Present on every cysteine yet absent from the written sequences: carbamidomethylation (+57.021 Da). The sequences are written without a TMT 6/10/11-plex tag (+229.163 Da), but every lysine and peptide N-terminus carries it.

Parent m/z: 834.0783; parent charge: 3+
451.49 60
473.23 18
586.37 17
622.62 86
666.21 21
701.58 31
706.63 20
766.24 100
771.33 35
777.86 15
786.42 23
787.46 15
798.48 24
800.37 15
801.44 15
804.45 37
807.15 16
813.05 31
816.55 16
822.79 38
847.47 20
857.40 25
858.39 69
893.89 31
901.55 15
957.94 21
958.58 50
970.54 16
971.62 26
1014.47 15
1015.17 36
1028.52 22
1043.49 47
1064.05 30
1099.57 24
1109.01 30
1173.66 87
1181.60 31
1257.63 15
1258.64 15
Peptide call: RLEASDGGLDSAELAAELGMEH (0.99)
Mods: only the fixed ones
Theoretical neutral mass: 2499.2114 Da
Precursor mass error: +0.7 ppm
Matched intensity: 57%
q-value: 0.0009
From protein: Phenylalanine--tRNA ligase alpha subunit (FARSA, Q9Y285)
Position in protein: 13-34
Residues the ladder does not order: R1-D6, G8-D10, E21-H22
Marked peaks: 766.24: b13²⁺, 622.62: b10²⁺, 451.49: b6²⁺, 958.58: b7, 1043.49: b19²⁺, 822.79: b14²⁺, 893.89: b16²⁺, 701.58: b12²⁺, 1109.01: b20²⁺, 857.40: y8, 1099.57: y10, 786.42: y7, 957.94: b17²⁺, 666.21: b11²⁺, 473.23: y4, 586.37: y5, 970.54: y9, 1014.47: b18²⁺, 901.55: b6 or y18²⁺, 1257.63: y12, 787.46: y7 13C, 800.37: y16²⁺

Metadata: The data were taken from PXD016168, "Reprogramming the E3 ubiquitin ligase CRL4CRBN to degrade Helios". The material is from Homo sapiens. Sample conditions: run type: fraction series; strain: Jurkat; material: cells; health: T-cell acute lymphoblastic leukemia cell line; time: 4 hours; tmt channels: vehicle (DMSO) x3, ALV1 1 µM, ALV2 1 µM; fraction: 22. The digest was prepared with trypsin. MS instrument: Orbitrap Fusion Lumos | fragmentation: CID. Expect fragment mass errors of up to 0.5 m/z.